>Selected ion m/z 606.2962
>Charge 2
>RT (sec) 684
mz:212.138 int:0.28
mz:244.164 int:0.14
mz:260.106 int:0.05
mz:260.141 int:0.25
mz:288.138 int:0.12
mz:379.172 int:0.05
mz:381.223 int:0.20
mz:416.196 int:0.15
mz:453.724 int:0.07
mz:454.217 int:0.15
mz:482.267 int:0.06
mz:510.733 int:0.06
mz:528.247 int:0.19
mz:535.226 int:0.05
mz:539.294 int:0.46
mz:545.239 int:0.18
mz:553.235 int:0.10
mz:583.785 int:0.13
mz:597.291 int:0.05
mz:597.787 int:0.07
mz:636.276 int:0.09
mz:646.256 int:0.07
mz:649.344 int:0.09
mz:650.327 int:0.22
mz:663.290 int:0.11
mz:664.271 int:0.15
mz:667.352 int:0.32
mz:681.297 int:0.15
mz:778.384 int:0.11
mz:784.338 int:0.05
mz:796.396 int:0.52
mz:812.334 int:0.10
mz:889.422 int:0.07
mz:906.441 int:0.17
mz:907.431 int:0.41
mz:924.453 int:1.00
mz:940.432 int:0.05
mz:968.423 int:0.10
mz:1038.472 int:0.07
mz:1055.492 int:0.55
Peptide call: [Carbamidomethyl]-VMQEQGTHPK
How sure: good
Runners-up: none
Elemental formula: C50H82N16O17S | Explained intensity: 80% | Backbone bonds with an ion: 8 of 9 | Species: Homo sapiens
Identified fragments: 244.164 is y2 | 381.223 is y3 | 482.267 is y4 | 539.294 is y5 | 667.352 is y6 | 796.396 is y7 | 924.453 is y8 | 1055.492 is y9 | 528.247 is y9^2 | 288.138 is b2 | 416.196 is b3 | 545.239 is b4 | 968.423 is b8 | 649.344 is y6-18 | 650.327 is y6-17 | 778.384 is y7-18 | 906.441 is y8-18 | 907.431 is y8-17 | 453.724 is y8-18^2 | 454.217 is y8-17^2 | 1038.472 is y9-17 | 260.141 is a2 | 940.432 is a8 | 597.291 is prec-18^2 | 597.787 is prec-17^2 | 260.106 is internal MQ

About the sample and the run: Sample from Homo sapiens. Conditions of this sample: strain: FreeStyle 293-F; material: cells; treatment: glucagon (1-29); dose: 1 µM; time: 10 min. Protease: trypsin.